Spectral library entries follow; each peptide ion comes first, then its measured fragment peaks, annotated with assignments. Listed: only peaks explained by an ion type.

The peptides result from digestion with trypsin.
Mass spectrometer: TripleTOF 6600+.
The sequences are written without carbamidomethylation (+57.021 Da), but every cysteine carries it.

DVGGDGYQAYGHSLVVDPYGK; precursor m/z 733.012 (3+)
187.108=100.0 a2
215.107=14.3 b2
272.128=7.1 b3
464.253=43.0 y4
549.291=7.1 y10-NH3²⁺
579.280=11.9 y5
667.851=4.9 y12²⁺
678.356=7.1 y6
848.915=7.1 y15²⁺
963.452=14.3 y18²⁺
977.536=7.1 y9
1154.584=7.1 y11-NH3
1171.626=9.5 y11
1334.648=4.8 y12
1405.720=4.8 y13
1753.853=2.3 y16
1868.880=7.8 y17
1982.913=54.7 y19
Probability correct: 0.99

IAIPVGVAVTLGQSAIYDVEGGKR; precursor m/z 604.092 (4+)
143.118=8.8 internal-VA-CO
157.132=25.5 a2
171.114=10.1 internal-VA
175.124=7.2 y1
185.130=54.6 b2
254.152=24.2 internal-PVG
298.219=27.3 b3
299.172=10.1 internal-LGQ
344.163=8.7 internal-GQSA
424.263=26.0 internal-PVGVA
462.246=10.2 y8²⁺
546.306=22.5 y5
551.356=34.9 b6
554.300=14.5 y10²⁺
597.816=20.8 y11²⁺
645.375=26.0 y6
650.425=33.0 b7
721.462=50.4 b8
760.409=52.3 y7
797.425=58.8 y15²⁺
820.531=10.1 b9
846.958=24.6 y16²⁺
903.570=17.4 b10-H2O
923.476=100.0 y8
1036.564=46.2 y9
1107.589=31.9 y10
1194.621=39.0 y11
1305.644=8.7 y12-NH3
1322.684=11.6 y12
1379.688=8.7 y13
1492.787=42.3 y14
1763.969=18.8 y17
1920.038=20.7 y19
2116.172=14.2 y21
Probability correct: 0.99